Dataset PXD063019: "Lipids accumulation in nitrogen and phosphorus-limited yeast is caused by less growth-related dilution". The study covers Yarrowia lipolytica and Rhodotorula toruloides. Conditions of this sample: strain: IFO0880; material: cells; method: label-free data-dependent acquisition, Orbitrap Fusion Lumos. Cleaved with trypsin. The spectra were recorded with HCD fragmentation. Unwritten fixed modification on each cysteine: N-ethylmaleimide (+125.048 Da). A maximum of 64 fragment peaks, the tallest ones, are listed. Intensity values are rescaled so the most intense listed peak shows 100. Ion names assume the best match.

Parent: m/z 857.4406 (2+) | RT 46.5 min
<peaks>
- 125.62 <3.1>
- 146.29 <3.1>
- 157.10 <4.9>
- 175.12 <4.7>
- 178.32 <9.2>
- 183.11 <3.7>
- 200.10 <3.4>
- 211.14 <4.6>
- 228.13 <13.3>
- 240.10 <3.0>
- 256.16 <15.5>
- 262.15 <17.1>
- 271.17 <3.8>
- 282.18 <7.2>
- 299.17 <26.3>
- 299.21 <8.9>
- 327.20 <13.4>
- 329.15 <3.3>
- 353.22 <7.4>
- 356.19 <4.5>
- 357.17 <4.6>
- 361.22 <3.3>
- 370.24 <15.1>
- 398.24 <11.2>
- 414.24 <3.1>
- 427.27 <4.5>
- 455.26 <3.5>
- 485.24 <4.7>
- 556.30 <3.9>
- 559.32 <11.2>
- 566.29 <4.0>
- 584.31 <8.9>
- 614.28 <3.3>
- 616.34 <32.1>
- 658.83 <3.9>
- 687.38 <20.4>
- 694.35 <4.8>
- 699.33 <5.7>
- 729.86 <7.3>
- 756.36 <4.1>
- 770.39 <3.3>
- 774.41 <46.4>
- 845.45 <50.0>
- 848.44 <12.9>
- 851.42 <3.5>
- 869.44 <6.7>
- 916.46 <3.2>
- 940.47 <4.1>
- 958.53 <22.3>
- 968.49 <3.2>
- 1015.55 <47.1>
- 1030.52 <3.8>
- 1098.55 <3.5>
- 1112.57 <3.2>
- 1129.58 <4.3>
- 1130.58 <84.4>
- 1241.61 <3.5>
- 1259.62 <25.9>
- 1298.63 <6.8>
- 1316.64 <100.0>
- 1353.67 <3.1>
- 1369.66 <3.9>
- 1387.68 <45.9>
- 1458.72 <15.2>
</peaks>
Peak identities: {"y14": 1316.64, "y12": 1130.58, "y9": 845.45, "y11": 1015.55, "y8": 774.41, "y15": 1387.68, "y6": 616.34, "internal GVAA": 299.17, "y13": 1259.62, "y10": 958.53, "y7": 687.38, "y2": 262.15, "b3": 256.16, "y16": 1458.72, "a5": 370.24, "b4": 327.20, "internal GVA": 228.13, "p-18^2+": 848.44, "b5": 398.24, "y5": 559.32, "a4": 299.21, "b7": 584.31, "y16^2+": 729.86, "y14-18": 1298.63, "b10": 869.44, "b8": 699.33, "b2": 157.10, "y15^2+": 694.35, "y1": 175.12, "internal N(deam)GLA": 357.17, "a6": 427.27, "b11": 940.47, "b7-18": 566.29, "y15-18": 1369.66, "y14^2+": 658.83, "b10-18": 851.42, "b6": 455.26, "b13": 1098.55, "y13-18": 1241.61, "internal AAG": 200.10, "y17-18^2+": 770.39, "y3": 361.22, "internal AAGE": 329.15, "y12-18": 1112.57, "b16": 1353.67}
Likeliest peptide: VGVAAGEN(deam)GLASAGPTVSR [0.99]
Calculated monoisotopic mass: 1712.8693 Da | Matched intensity: 90% | Bonds covered: 16 of 18 | Precursor neutral mass: 1712.867 Da